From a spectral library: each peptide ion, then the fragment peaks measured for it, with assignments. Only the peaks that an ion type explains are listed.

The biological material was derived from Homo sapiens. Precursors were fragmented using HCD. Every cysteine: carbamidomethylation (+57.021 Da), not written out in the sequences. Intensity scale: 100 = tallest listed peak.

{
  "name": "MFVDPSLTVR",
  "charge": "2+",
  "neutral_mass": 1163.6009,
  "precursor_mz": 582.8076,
  "peaks": [[86.097, 36, "L/I immonium"], [88.040, 3, "D immonium"], [104.053, 19, "M immonium"], [120.081, 22, "F immonium"], [157.097, 2, "internal-PS-CO"], [173.128, 2, "internal-SL-CO"], [175.119, 7, "y1"], [185.092, 2, "internal-PS"], [197.128, 2, "internal-LT-H2O"], [201.123, 3, "internal-SL"], [215.102, 2, "internal-VD"], [215.139, 2, "internal-LT"], [219.149, 6, "internal-FV-CO"], [247.145, 3, "internal-FV"], [251.121, 70, "a2"], [279.114, 32, "b2"], [336.705, 9, "y6^2"], [362.171, 5, "internal-FVD"], [375.238, 2, "y3"], [378.184, 4, "b3"], [493.208, 3, "b4"], [575.352, 4, "y5"], [654.395, 2, "y6-H2O"], [655.381, 2, "y6-NH3"], [672.403, 100, "y6"], [787.430, 27, "y7"], [886.498, 30, "y8"], [1033.566, 7, "y9"]]
}
Probability: 99%

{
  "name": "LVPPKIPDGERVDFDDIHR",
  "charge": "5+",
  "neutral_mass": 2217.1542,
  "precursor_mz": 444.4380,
  "peaks": [[120.080, 16, "F immonium"], [156.592, 29, "y2^2"], [175.119, 40, "y1"], [185.164, 100, "a2"], [213.134, 35, "y3^2"], [213.160, 27, "b2"], [226.154, 61, "internal-PK"], [270.648, 14, "y4^2"], [295.151, 8, "y2-NH3"], [312.177, 70, "y2"], [323.207, 16, "internal-PPK"], [339.238, 48, "internal-PKI"], [407.266, 10, "b4"], [425.261, 29, "y3"], [436.292, 14, "internal-PPKI"], [453.553, 19, "y11^3"], [524.244, 35, "y13^3"], [540.288, 27, "y4"], [655.317, 14, "y5"], [679.824, 44, "y11^2"], [737.337, 37, "y12^2"], [776.867, 9, "y13-H2O^2"], [777.362, 13, "y13-H2O^2+i"], [785.863, 98, "y13^2"], [802.389, 11, "y6"], [842.414, 21, "y14^2"], [906.460, 9, "y15^2"]]
}
Probability: 99%